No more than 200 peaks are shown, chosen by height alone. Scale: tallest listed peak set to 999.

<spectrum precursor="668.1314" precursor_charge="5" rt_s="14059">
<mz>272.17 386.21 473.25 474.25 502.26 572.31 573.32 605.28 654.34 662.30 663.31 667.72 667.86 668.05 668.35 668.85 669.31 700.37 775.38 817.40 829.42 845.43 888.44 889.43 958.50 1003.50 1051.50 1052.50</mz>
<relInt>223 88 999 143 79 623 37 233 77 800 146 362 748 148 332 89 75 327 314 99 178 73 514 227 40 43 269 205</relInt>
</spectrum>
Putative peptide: FVGHAAAYAYLAMQDAIKDAGLTEEQVSNPR - 90%
Modifications: none
Precursor mass error: -1.2 ppm
Cleavages seen: 10 of 30
Protein: 3-oxoacyl-[acyl-carrier-protein] synthase 1 (fabB, Q88FC3)
Position in protein: 67-97
Organism: Pseudomonas putida
Precursor neutral mass: 3335.621 Da
Matched peaks:
* 473.25 = y4
* 572.31 = y5
* 888.44 = b9
* 700.37 = y6
* 1051.50 = b10
* 272.17 = y2
* 1052.50 = b10 M+1
* 829.42 = y7
* 474.25 = y4 M+1
* 817.40 = b8
* 386.21 = y3
* 654.34 = b7
* 573.32 = y5 M+1

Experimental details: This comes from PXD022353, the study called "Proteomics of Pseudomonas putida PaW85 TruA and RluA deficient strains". Source organism: Pseudomonas putida KT2440. The sample: strain: PaW85 (KT2440 isogenic); material: whole cells; genotype: wild type; medium: M9 glucose + casamino acids; time: mid-log phase. For digestion, trypsin was used. Measured on LTQ Orbitrap XL.